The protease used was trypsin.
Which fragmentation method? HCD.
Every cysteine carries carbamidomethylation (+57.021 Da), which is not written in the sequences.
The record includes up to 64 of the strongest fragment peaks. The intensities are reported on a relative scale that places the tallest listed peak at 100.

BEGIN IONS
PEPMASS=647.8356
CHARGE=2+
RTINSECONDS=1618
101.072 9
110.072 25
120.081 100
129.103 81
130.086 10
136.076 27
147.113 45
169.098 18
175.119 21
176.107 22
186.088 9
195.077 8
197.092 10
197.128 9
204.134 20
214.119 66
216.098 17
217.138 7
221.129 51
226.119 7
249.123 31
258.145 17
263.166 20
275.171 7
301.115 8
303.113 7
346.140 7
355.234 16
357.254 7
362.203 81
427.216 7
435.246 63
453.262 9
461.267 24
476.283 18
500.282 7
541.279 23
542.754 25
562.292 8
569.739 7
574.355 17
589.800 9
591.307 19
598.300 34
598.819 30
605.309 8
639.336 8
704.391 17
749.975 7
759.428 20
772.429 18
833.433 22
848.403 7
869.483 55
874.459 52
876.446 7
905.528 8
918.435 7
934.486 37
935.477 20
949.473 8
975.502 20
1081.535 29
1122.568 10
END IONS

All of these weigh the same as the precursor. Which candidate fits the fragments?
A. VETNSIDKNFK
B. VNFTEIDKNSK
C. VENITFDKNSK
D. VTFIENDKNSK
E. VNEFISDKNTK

VNFTEIDKNSK, choice B. Looking at matched b and y ions, we get 2 for A, 9 for B, 4 for C, 5 for D and 6 for E.

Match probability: 0.99
Fragment matches: 120.08 immonium F, 129.10 y1-H2O, 130.09 y1-NH3, 147.11 y1, 197.09 b2-NH3, 214.12 b2, 476.28 y4, 541.28 y9(2+), 591.31 y5, 598.30 y10(2+), 704.39 y6, 833.43 y7, 934.49 y8